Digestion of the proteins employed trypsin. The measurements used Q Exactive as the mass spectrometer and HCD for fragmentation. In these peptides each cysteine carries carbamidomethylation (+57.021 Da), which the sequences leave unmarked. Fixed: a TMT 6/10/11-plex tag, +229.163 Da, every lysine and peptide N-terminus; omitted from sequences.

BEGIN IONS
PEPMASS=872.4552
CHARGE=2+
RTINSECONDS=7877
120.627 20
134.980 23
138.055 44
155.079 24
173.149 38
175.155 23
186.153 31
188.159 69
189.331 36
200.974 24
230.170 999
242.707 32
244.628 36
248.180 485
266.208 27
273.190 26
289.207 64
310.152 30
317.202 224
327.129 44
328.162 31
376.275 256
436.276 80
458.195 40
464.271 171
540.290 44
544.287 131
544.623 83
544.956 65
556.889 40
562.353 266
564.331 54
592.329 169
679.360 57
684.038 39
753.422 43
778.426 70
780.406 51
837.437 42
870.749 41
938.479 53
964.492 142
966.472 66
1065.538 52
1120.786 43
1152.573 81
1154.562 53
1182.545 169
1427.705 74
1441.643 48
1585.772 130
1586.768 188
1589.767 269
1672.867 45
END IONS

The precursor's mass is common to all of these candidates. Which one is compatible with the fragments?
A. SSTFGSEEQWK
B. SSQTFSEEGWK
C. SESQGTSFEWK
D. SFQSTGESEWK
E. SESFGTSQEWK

Candidate D, SFQSTGESEWK. Matched b and y ions: 5 for A, 7 for B, 5 for C, 15 for D and 5 for E.

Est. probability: 99%
Labelled peaks: 230.170 [intact tag] | 562.353 [y2] | 376.275 [y1] | 317.202 [b1] | 464.271 [b2] | 1182.545 [b9] | 592.329 [b3] | 964.492 [y6] | 1152.573 [y8] | 436.276 [a2] | 1427.705 [y10] | 778.426 [y4] | 966.472 [b7] | 289.207 [a1] | 679.360 [b4] | 564.331 [a3] | 938.479 [a7] | 1065.538 [y7] | 780.406 [b5] | 837.437 [b6]